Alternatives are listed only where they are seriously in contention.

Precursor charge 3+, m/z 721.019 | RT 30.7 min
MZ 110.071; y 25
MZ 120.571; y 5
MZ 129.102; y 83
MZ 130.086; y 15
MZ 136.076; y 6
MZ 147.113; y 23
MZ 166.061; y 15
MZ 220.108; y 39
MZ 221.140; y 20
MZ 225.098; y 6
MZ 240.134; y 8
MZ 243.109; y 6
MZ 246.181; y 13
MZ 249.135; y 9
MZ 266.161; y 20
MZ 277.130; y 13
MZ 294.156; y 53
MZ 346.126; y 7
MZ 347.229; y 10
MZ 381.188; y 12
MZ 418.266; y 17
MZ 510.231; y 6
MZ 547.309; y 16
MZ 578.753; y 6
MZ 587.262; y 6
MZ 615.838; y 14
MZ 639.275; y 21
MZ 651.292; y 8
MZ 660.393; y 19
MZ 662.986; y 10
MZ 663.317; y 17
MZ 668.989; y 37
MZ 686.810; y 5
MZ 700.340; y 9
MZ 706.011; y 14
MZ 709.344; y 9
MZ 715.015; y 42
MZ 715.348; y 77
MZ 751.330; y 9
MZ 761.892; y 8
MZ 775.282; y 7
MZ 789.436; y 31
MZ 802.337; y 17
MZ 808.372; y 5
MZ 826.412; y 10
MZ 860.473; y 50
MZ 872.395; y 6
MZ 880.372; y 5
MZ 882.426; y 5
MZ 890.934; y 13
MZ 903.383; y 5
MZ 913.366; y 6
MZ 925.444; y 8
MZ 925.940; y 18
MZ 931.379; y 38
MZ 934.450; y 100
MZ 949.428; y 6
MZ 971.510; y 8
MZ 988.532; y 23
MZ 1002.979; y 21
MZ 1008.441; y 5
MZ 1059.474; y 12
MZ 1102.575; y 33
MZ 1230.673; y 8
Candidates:
1) (+57.02)-VHSEEYEKNQAEIEATVK - low
2) VH(+57.02)SEEYEKNQAEIEATVK - very low
Precursor neutral mass: 2160.035 Da
What each peak is (first sequence):
| m/z | ion |
|---|---|
| 110.071 | imm(H) |
| 129.102 | a1 |
| 130.086 | y1-NH3 |
| 136.076 | imm(Y) |
| 147.113 | y1 |
| 225.098 | internal HS |
| 243.109 | internal NQ |
| 246.181 | y2 |
| 266.161 | a2 |
| 294.156 | b2 |
| 346.126 | internal SEE |
| 347.229 | y3 |
| 381.188 | b3 |
| 418.266 | y4 |
| 510.231 | b4 |
| 547.309 | y5 |
| 578.753 | b9-NH3++ |
| 587.262 | b9++ |
| 615.838 | y11++ |
| 639.275 | b5 |
| 651.292 | b10++ |
| 660.393 | y6 |
| 668.989 | y17+++ |
| 686.810 | b11++ |
| 715.015 | precursor-H2O+++ |
| 715.348 | precursor-NH3+++ |
| 751.330 | b12++ |
| 761.892 | y13++ |
| 789.436 | y7 |
| 802.337 | b6 |
| 826.412 | y14++ |
| 860.473 | y8 |
| 872.395 | b14++ |
| 882.426 | y15-NH3++ |
| 890.934 | y15++ |
| 903.383 | a7 |
| 913.366 | b7-H2O |
| 925.444 | y16-H2O++ |
| 925.940 | y16-NH3++ |
| 931.379 | b7 |
| 934.450 | y16++ |
| 949.428 | b16-H2O++ |
| 971.510 | y9-NH3 |
| 988.532 | y9 |
| 1002.979 | y17++ |
| 1059.474 | b8 |
| 1102.575 | y10 |
| 1230.673 | y11 |

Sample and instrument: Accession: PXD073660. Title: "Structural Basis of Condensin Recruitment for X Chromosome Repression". The biological source of the sample is Caenorhabditis elegans. Sample details: treatment: BS3 cross-linking; dose: 0.5 mM BS3; extract: in-gel trypsin digest of cross-linked bands. Proteins were cut into peptides with trypsin. These spectra were measured on Orbitrap Ascend.